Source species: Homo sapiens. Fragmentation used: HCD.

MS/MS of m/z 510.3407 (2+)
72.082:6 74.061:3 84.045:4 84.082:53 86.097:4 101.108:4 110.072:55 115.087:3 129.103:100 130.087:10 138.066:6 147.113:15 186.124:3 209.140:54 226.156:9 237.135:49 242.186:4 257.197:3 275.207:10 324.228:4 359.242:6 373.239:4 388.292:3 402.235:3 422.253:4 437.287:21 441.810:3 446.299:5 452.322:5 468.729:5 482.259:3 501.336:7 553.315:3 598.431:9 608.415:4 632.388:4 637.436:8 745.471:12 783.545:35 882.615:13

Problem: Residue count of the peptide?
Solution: Number of residues: 9.

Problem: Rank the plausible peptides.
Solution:
1. HVGKPLLKK, very high

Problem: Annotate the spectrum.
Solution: 72.082 -> imm V, 84.082 -> imm K-NH3, 86.097 -> imm L/I, 101.108 -> imm K, 110.072 -> imm H, 129.103 -> y1-H2O+, 130.087 -> y1-NH3+, 147.113 -> y1+, 186.124 -> int GK, 209.140 -> a2+, 226.156 -> int KP, 237.135 -> b2+, 242.186 -> int LK, 257.197 -> y2-H2O+, 275.207 -> y2+, 324.228 -> int PLL, 373.239 -> b7++, 388.292 -> y3+, 422.253 -> b4+, 437.287 -> b8++, 441.810 -> y8++, 452.322 -> int KPLL, 501.336 -> p-H2O++, 598.431 -> y5+, 632.388 -> b6+, 745.471 -> b7+, 783.545 -> y7+, 882.615 -> y8+

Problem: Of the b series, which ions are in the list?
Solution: b2, b4, b6, b7 and b8.